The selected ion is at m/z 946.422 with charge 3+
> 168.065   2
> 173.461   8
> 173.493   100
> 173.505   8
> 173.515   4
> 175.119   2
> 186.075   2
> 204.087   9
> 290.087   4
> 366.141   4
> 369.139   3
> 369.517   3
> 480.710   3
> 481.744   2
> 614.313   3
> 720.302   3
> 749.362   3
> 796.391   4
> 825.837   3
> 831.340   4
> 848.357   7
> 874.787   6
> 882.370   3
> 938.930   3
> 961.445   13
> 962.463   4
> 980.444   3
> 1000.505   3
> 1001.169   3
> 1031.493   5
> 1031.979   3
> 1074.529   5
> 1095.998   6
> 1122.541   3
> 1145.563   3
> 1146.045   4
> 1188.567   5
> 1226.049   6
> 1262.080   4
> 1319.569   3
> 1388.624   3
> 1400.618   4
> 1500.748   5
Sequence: EADAC(cm)VESEDKTLAENLIQDAEEEK (90%)
Chemical formula: C115H185N29O52S
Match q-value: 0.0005
Residues whose order the peaks leave open: E1-A4, S8-E15, D20-K25
Labelled peaks: 369.139 = b4-H2O | 720.302 = y6 | 831.340 = y7-NH3 | 848.357 = y7 | 882.370 = b16 2+ | 961.445 = y8 | 1031.493 = y18 2+ | 1074.529 = y9 | 1095.998 = y19 2+ | 1145.563 = y20 2+ | 1188.567 = y10 | 1226.049 = y21 2+

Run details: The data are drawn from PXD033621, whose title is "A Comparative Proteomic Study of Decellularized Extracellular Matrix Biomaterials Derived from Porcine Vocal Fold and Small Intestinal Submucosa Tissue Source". The sample is from Sus scrofa. Sample conditions: material: small intestinal submucosa; treatment: decellularized (commercial). enzyme=trypsin. Instrument of acquisition: Orbitrap Fusion.